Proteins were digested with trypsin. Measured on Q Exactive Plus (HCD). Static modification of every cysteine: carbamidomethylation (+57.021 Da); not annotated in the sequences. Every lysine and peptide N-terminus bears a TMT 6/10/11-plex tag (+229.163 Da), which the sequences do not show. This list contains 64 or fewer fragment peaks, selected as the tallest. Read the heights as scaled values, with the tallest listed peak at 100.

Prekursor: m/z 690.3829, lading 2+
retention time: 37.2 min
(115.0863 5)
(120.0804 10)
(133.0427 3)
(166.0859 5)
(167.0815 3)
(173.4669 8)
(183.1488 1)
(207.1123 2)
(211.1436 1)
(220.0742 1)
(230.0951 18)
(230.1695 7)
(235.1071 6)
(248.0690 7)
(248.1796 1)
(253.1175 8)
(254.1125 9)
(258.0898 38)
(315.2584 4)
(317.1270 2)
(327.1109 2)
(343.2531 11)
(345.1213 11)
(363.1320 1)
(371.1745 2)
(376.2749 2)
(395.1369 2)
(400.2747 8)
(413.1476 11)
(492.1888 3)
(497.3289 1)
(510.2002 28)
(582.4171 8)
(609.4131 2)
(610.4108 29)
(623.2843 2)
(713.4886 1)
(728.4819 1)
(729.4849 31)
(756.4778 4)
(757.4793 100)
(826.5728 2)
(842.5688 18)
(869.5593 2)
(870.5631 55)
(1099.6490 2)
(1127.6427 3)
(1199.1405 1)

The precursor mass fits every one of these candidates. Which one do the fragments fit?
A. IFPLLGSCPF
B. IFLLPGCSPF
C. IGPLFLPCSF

Selected: C, IGPLFLPCSF.

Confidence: near certain, 99%
Fragment matches: y1 (166.0859); y2 (253.1175); y3 (413.1476); y4 (510.2002); y5 (623.2843); b1 (343.2531); b2 (400.2747); b3 (497.3289); b4 (610.4108); b5 (757.4793); b6 (870.5631); b8 (1127.6427); y2-18 (235.1071); y3-18 (395.1369); y4-18 (492.1888); a1 (315.2584); a4 (582.4171); a5 (729.4849); a6 (842.5688); a8 (1099.6490); internal PL-28 (183.1488); internal PL (211.1436); internal CS-28 (220.0742); internal PC-28 (230.0951); internal CS (248.0690); internal PC (258.0898); internal PCS-18 (327.1109); internal PCS (345.1213); internal LPC (371.1745); Imm-F (120.0804); Imm-C(cam) (133.0427); intact tag (230.1695)